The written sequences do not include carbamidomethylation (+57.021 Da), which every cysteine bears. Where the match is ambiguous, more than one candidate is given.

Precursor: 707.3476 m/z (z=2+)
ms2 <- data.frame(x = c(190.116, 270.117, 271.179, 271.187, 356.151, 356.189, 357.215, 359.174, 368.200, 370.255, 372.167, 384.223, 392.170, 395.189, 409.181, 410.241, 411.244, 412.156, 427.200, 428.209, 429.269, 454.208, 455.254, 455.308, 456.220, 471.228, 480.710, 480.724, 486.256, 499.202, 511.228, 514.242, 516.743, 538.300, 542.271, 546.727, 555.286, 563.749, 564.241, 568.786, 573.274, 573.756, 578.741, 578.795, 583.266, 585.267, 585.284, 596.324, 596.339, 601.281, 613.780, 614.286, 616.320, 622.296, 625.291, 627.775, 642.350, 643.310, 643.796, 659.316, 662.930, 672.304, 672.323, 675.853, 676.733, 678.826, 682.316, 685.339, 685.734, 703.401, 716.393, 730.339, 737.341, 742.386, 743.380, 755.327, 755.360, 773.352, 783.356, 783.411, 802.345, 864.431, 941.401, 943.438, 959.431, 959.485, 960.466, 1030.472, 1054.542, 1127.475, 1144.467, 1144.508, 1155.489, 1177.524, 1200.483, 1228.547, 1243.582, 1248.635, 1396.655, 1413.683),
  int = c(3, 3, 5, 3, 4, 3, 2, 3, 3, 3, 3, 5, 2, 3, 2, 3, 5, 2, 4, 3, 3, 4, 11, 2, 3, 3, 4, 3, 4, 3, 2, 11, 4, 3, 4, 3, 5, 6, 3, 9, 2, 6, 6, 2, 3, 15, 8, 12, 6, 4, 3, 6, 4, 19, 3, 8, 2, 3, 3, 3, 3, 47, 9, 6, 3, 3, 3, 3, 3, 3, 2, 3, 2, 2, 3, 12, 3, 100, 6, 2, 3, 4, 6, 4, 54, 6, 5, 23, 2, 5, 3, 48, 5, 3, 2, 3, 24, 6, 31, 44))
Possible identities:
#1 GLVNAWTSASHDR, probability 99%
Mods: none; Error: +0.7 ppm; Intensity explained: 56%; Bond coverage: 10 of 12; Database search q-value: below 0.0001; Order not shown by the fragments: H11-R13
Peak annotations:
m/z 427.200: y3
m/z 514.242: y4
m/z 585.267: y5
m/z 672.304: y6
m/z 773.352: y7
m/z 959.431: y8
m/z 1030.472: y9
m/z 1144.508: y10
m/z 1243.582: y11
m/z 622.296: y11²⁺
m/z 678.826: y12²⁺
m/z 384.223: b4
m/z 455.254: b5
m/z 742.386: b7
m/z 1127.475: y10-NH3
m/z 563.749: y10-H2O²⁺
m/z 564.241: y10-NH3²⁺
m/z 613.780: y11-NH3²⁺
m/z 1413.683: precursor
m/z 372.167: internal NAW

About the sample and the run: Whole fluids stacked on NuPAGE gel and in-gel trypsin digested; HPLC fractions digested in solution. nanoLC on Aurora C18 column with 120 min (fluids) or 40 min (fractions) gradient, timsTOF Pro PASEF DDA. The proteins underwent trypsin digestion. For these measurements the instrument was timsTOF Pro.